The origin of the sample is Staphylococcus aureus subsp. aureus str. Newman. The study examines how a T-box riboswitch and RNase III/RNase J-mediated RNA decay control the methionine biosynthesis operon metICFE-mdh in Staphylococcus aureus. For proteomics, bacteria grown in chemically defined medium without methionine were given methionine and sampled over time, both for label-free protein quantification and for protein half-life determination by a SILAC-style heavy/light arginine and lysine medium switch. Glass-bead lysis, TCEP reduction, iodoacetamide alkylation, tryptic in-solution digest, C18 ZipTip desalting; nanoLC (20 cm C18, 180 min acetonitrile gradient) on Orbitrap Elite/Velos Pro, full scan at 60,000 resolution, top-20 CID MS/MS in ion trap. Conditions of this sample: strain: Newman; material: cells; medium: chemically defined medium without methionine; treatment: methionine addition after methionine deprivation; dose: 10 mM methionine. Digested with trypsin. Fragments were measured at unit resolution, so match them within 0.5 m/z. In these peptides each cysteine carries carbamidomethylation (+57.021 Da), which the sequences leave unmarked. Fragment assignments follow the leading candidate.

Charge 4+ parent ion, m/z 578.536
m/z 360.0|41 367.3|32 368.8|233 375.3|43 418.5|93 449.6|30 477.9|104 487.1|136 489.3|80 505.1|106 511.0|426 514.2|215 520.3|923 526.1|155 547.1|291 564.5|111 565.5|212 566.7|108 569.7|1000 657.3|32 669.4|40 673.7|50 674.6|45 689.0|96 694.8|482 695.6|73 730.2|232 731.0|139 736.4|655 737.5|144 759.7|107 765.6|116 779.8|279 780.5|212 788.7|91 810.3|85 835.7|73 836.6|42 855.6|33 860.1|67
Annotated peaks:
| m/z | ion |
|---|---|
| 375.3 | y3 |
| 489.3 | y4 |
| 736.4 | y6 |
| 368.8 | y6(2+) |
| 418.5 | y7(2+) |
| 694.8 | y18(3+) |
| 788.7 | b14(2+) |
| 526.1 | b14(3+) |
| 737.5 | y6 isotope |
Match: QTPAHHTDKFAELVCSNSLR 90%
Mods: only the fixed ones
Formula: C98H155N31O32S
Monoisotopic mass: 2310.1175 Da
Bond coverage: 5 of 19
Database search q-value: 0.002
Protein match: Methylenetetrahydrofolate--tRNA-(uracil-5-)-methyltransferase TrmFO (trmFO, A6QGF1)
Position in protein: 38-57
Taxon: Staphylococcus aureus
Residues whose order the peaks leave open: Q1-T2, P3-L13, C15-S16, S18-R20